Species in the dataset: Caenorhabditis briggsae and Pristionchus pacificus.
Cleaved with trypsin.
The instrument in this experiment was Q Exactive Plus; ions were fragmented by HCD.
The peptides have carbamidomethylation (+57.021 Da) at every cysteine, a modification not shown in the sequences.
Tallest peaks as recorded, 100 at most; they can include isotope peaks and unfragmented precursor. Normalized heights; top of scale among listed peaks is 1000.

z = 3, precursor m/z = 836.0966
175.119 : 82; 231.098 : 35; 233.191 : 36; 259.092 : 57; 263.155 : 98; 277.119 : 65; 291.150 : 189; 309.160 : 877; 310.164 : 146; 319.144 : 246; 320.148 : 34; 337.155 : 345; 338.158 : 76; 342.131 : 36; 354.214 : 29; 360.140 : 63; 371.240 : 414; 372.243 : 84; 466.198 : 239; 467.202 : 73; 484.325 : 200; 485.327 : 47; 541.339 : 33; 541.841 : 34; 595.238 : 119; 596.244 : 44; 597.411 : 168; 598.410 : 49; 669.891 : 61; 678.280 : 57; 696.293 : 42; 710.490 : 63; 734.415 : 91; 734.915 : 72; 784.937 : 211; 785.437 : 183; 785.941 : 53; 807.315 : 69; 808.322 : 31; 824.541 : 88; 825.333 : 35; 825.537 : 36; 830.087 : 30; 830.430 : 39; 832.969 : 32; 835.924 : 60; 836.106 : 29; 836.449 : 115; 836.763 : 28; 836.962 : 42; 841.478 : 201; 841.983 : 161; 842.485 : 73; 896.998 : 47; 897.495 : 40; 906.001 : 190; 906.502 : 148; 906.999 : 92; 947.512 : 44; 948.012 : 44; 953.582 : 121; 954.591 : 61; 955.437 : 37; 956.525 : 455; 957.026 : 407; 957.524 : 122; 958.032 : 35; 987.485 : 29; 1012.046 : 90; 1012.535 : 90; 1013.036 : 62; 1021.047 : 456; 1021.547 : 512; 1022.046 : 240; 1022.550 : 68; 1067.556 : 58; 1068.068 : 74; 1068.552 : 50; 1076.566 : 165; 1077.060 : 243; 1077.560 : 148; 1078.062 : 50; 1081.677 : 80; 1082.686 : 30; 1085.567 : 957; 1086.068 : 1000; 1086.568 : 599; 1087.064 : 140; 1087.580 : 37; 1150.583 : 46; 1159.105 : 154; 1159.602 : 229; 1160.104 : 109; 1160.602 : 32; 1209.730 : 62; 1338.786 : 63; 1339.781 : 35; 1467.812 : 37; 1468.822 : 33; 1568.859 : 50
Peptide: (ac)-FFEETELTEEQKENLLLPVR (0.85)
PTMs: acetylation on the N-terminus
Cleavages seen: 18 of 19
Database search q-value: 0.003
From protein: Uncharacterized protein (WBGene00277695, A0A2A6BJQ7)
Species: Pristionchus pacificus
Precursor neutral mass: 2505.268 Da
Order not shown by the fragments: P18-V19
Ions assigned:
y(1)+: 175.119
y(3)+: 371.240
y(4)+: 484.325
y(5)+: 597.411
y(6)+: 710.490
y(7)+: 824.541
y(8)+: 953.582
y(9)+: 1081.677
y(9)++: 541.339
y(10)+: 1209.730
y(11)+: 1338.786
y(11)++: 669.891
y(12)+: 1467.812
y(12)++: 734.415
y(13)+: 1568.859
y(13)++: 784.937
y(14)++: 841.478
y(15)++: 906.001
y(16)++: 956.525
y(17)++: 1021.047
y(18)++: 1085.567
y(19)++: 1159.105
b(2)+: 337.155
b(3)+: 466.198
b(4)+: 595.238
b(5)+: 696.293
b(6)+: 825.333
b(15)++: 955.437
y(3)-NH3+: 354.214
y(14)-NH3++: 832.969
y(15)-H2O++: 896.998
y(16)-H2O++: 947.512
y(17)-H2O++: 1012.046
y(17)-NH3++: 1012.535
y(18)-H2O++: 1076.566
y(18)-NH3++: 1077.060
y(19)-NH3++: 1150.583
b(2)-H2O+: 319.144
b(5)-H2O+: 678.280
b(6)-H2O+: 807.315
a(2)+: 309.160
precursor-H2O+++: 830.087
ET internal: 231.098
EE internal: 259.092
FE internal: 277.119
EET-H2O internal: 342.131
EET internal: 360.140
a(2)+ isotope: 310.164
b(2)-H2O+ isotope: 320.148
b(2)+ isotope: 338.158
y(3)+ isotope: 372.243
b(3)+ isotope: 467.202
y(4)+ isotope: 485.327
y(9)++ isotope: 541.841
b(4)+ isotope: 596.244
y(5)+ isotope: 598.410
y(12)++ isotope: 734.915
y(13)++ isotope: 785.437
y(13)++ 2nd isotope: 785.941
b(6)-H2O+ isotope: 808.322
y(7)+ isotope: 825.537
y(14)++ isotope: 841.983
y(14)++ 2nd isotope: 842.485
y(15)-H2O++ isotope: 897.495
y(15)++ isotope: 906.502
y(15)++ 2nd isotope: 906.999
y(16)-H2O++ isotope: 948.012
y(8)+ isotope: 954.591
y(16)++ isotope: 957.026
y(16)++ 2nd isotope: 957.524
y(16)++ 3rd isotope: 958.032
y(17)-NH3++ isotope: 1013.036
y(17)++ isotope: 1021.547
y(17)++ 2nd isotope: 1022.046
y(17)++ 3rd isotope: 1022.550
y(18)-NH3++ isotope: 1077.560
y(18)-NH3++ 2nd isotope: 1078.062
y(9)+ isotope: 1082.686
y(18)++ isotope: 1086.068
y(18)++ 2nd isotope: 1086.568
y(18)++ 3rd isotope: 1087.064
y(19)++ isotope: 1159.602
y(19)++ 2nd isotope: 1160.104
y(19)++ 3rd isotope: 1160.602
y(11)+ isotope: 1339.781
y(12)+ isotope: 1468.822